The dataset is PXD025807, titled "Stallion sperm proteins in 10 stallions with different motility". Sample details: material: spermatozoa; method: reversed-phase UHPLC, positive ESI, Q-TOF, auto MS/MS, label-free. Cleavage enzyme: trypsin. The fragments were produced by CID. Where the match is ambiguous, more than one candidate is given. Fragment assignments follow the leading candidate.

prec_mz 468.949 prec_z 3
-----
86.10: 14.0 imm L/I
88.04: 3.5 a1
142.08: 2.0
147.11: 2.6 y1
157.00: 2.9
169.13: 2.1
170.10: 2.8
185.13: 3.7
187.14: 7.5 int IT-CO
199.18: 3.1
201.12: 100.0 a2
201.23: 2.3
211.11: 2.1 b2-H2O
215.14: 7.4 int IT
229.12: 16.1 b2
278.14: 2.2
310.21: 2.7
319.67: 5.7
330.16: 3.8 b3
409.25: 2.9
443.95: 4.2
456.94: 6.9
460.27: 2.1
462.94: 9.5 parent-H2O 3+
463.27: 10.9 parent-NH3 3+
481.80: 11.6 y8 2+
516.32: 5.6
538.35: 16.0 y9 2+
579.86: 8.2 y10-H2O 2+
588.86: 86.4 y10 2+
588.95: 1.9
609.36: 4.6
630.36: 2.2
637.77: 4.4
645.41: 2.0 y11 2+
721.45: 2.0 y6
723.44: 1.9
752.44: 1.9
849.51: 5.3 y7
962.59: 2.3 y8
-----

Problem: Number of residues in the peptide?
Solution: The peptide is 12 residues long.

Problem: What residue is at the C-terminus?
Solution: Lysine, i.e. K.

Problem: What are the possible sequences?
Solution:
1. DITLLQLHRPAK (confidence 99%)